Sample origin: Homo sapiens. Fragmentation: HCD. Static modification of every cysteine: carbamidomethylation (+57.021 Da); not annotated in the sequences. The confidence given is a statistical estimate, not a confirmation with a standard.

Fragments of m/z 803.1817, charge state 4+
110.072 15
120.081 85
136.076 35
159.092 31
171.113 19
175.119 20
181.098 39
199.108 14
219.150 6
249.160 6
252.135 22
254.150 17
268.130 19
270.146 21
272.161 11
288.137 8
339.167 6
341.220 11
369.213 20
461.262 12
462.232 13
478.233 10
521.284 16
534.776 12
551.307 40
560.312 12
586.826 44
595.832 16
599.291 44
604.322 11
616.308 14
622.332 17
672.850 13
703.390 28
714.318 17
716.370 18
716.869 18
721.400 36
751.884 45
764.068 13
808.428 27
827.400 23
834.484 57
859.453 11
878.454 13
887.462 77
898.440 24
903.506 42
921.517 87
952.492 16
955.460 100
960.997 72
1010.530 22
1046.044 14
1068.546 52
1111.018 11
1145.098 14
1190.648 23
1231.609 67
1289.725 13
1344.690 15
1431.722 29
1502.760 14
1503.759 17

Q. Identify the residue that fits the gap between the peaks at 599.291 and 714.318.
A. Measured gap 115.027 versus residue mass 115.027: a match to aspartate (D).

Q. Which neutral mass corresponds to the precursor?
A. (m/z − 1.00728) × 4 = 3208.698 Da.

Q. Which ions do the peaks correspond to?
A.
y(9)+ 955.460
b(10)+ 921.517
imm(F) 120.081
y(17)++ 887.462
y(18)++ 960.997
y(11)+ 1231.609
b(9)+ 834.484
y(10)+ 1068.546
y(14)++ 751.884
b(13)-H2O++ 586.826
y(5)+ 599.291
b(10)-H2O+ 903.506
b(12)-H2O++ 551.307
y(3)++ 181.098
b(8)+ 721.400
imm(Y) 136.076
y(13)+ 1431.722
b(8)-H2O+ 703.390
y(15)++ 808.428
y(8)+ 898.440
b(13)+ 1190.648
y(7)+ 827.400
internal PTA-H2O 252.135
y(19)++ 1010.530
internal PTA 270.146
y(1)+ 175.119
internal PTAV 369.213
internal AV 171.113
y(13)++ 13C 716.869
y(13)++ 716.370
y(6)+ 714.318
b(7)+ 622.332
internal ATV-H2O 254.150
y(14)+ 13C 1503.759
b(13)++ 595.832
b(6)+ 521.284
imm(H) 110.072
y(12)+ 1344.690
y(22)++ 1145.098
y(14)+ 1502.760
y(11)++ 616.308
internal PT 199.108
y(20)++ 1046.044
y(17)-H2O++ 878.454
y(4)+ 462.232
b(14)+ 1289.725
y(12)++ 672.850
y(10)++ 534.776
b(10)++ 461.262
b(12)++ 560.312
b(7)-H2O+ 604.322
internal ATV 272.161
y(9)++ 478.233

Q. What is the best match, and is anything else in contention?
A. GVVHGATVLSPTAVFGTLASLYLGALDHTADR
P(correct): 0.99

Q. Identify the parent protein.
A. Angiotensinogen (AGT, P01019), residues 117 to 148.

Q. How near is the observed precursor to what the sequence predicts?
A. By calculation the m/z is 803.1793, which means an error of +3.0 ppm.